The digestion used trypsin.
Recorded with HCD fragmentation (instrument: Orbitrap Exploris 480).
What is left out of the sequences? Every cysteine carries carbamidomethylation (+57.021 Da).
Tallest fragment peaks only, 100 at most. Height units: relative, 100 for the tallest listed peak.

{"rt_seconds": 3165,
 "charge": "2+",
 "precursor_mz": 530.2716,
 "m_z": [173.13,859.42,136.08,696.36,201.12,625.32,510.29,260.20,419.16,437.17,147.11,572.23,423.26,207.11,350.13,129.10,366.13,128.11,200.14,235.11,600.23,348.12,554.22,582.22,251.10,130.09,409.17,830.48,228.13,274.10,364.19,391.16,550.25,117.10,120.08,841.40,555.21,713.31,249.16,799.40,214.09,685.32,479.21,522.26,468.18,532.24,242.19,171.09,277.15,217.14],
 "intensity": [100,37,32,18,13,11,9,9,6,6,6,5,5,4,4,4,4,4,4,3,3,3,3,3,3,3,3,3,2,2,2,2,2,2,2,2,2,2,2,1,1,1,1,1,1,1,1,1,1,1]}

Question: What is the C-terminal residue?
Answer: Lysine, K.

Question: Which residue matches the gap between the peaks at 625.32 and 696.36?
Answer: The interval measures 71.04 and matches alanine (A), residue mass 71.04.

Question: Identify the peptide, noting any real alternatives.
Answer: SIYADSYLK [99%]

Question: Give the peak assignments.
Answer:
129.10: y1-18
130.09: y1-17
136.08: immonium Y
147.11: y1
173.13: a2
201.12: b2
207.11: int YA-28
235.11: int YA
242.19: y2-18
249.16: int IY-28
251.10: int SY
260.20: y2
274.10: int ADS
277.15: int IY
348.12: int DSY-18
350.13: int YAD
364.19: b3
366.13: int DSY
423.26: y3
437.17: int YADS
479.21: int DSYL
510.29: y4
522.26: a5
532.24: b5-18
550.25: b5
625.32: y5
696.36: y6
841.40: y7-18
859.42: y7